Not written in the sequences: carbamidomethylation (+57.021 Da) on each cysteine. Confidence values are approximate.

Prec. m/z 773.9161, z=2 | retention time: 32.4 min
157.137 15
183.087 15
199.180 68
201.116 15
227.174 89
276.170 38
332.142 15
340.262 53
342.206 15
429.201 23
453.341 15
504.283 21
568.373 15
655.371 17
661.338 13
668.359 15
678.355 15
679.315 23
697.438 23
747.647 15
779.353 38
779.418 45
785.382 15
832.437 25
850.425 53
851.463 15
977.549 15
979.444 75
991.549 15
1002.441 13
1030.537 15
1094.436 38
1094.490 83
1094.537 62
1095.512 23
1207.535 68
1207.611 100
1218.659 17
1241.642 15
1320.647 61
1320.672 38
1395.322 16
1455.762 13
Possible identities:
* LLLLDEATSSLDTR | very strong, 99%
Modified residues: none
Elemental formula: C66H115N17O25
Monoisotopic mass: 1545.8250 Da
Error: -4.8 ppm
Bond coverage: 9 of 13
Species: Opisthorchis viverrini
Precursor neutral mass: 1545.818 Da
Residues whose order the peaks leave open: L11-D12, T13-R14
Assigned peaks: a2 (199.180), b2 (227.174), y2 (276.170), b3 (340.262), int. LLD (342.206), int. LDEA (429.201), b4 (453.341), y4 (504.283), b5 (568.373), y6-NH3 (661.338), y6 (678.355), b6 (697.438), y7 (779.418), y8-H2O (832.437), y8 (850.425), b8-H2O (851.463), y9 (979.444), y10 (1094.490), y10 13C (1095.512), y11 (1207.611), y12 (1320.672)

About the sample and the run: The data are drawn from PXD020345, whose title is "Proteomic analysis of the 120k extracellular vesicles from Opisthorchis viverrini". Organism(s): Opisthorchis viverrini. The study characterises the proteome of purified 120k extracellular vesicles secreted by adult Opisthorchis viverrini liver flukes. The vesicles were split by sequential extraction into surface peptides released by trypsin shaving, intravesicular cargo proteins and membrane proteins. Cargo and membrane proteins were each run on a gel and cut into five slices. The sample: material: 120k extracellular vesicles from adult worm excretory/secretory products; medium: RPMI 1640 with 1% glucose; extract: intravesicular cargo proteins (sonication release); fraction: gel slice 2. Protease: trypsin. Recorded on TripleTOF 6600.